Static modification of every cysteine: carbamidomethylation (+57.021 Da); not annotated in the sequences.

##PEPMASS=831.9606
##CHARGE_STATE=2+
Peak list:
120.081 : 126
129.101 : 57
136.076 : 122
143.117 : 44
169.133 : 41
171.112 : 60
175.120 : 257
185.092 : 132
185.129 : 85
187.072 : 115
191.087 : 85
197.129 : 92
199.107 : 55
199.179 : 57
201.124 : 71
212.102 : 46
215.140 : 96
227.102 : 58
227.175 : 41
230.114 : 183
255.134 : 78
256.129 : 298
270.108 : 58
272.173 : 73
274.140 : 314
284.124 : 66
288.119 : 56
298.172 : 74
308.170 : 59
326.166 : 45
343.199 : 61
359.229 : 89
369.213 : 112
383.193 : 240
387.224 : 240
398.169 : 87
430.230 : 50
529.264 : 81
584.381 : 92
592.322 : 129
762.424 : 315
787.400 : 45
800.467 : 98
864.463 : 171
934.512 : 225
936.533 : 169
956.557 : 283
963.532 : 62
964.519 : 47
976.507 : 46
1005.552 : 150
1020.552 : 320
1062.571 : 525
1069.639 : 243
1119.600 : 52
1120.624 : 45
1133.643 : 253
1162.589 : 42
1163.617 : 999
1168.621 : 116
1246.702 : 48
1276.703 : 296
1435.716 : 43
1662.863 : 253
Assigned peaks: 175.120 is y1 +R, 592.322 is y6, 762.424 is y8 +GI, 934.512 is y10 +TA, 1005.552 is y11 +A, 1062.571 is y12 +G, 1163.617 is y13 +T, 1276.703 is y14 +I, 274.140 is b3 +TTA, 387.224 is b4 +L, 185.092 is b2-H2O, 256.129 is b3-H2O, 369.213 is b4-H2O, 359.229 is a4, 143.117 is internal-GI-CO, 171.112 is internal-GI, 185.129 is internal-AL, 197.129 is internal-IT-H2O, 199.179 is internal-LI-CO, 212.102 is internal-TGA-H2O, 215.140 is internal-IT, 227.175 is internal-LI, 230.114 is internal-TGA, 343.199 is internal-ITGA, 120.081 is immonium F
First choice: TTALITGATAGIGAAFAR, probability 99%
Modifications: none
Monoisotopic mass: 1661.9101 Da
Mass error: -2.1 ppm
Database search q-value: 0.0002
Taxon: Streptomyces rimosus
Neutral mass: 1661.907 Da

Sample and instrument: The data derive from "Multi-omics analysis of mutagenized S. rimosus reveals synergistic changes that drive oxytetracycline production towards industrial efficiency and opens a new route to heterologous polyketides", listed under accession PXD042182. Organism of origin: Streptomyces rimosus subsp. rimosus. Recorded for this sample: material: cells. Digestion: trypsin. The data come from Q Exactive HF. Multiply charged fragments may be listed at their singly charged m/z, since the data were charge-deconvoluted.